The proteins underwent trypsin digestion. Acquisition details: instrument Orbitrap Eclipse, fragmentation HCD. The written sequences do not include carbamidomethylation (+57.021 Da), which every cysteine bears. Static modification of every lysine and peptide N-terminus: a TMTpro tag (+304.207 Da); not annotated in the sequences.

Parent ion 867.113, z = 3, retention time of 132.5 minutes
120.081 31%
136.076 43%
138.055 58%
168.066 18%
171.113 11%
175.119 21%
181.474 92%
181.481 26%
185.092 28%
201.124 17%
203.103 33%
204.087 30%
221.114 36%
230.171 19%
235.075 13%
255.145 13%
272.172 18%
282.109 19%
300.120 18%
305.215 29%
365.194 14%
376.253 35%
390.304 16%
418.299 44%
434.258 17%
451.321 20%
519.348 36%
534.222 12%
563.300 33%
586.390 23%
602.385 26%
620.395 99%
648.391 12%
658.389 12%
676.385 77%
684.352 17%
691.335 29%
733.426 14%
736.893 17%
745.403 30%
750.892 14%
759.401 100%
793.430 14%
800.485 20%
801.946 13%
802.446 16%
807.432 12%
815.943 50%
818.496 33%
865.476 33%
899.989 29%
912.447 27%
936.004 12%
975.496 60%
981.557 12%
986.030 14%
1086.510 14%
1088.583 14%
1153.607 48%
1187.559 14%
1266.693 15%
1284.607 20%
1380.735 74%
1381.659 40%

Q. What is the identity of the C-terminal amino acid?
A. T, threonine.

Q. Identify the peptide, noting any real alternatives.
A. LTTPTYGDLNHLVSATM[+15.9949]SGVTT
Certainty: very strong

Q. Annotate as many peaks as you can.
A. 136.076 (Y immonium), 201.124 (int. VT), 203.103 (y2-18), 221.114 (y2), 235.075 (int. M[+15.9949]S), 305.215 (cleaved tag), 365.194 (int. LNH), 390.304 (a1), 418.299 (b1), 519.348 (b2), 534.222 (int. PTYGD), 602.385 (b3-18), 620.395 (b3), 750.892 (b11-17^2), 759.401 (b11^2), 800.485 (b5-18), 807.432 (b12-17^2), 815.943 (b12^2), 818.496 (b5), 865.476 (b13^2), 899.989 (b14-18^2), 936.004 (b15-17^2), 981.557 (b6), 986.030 (b16-18^2), 1153.607 (b8), 1266.693 (b9), 1380.735 (b10)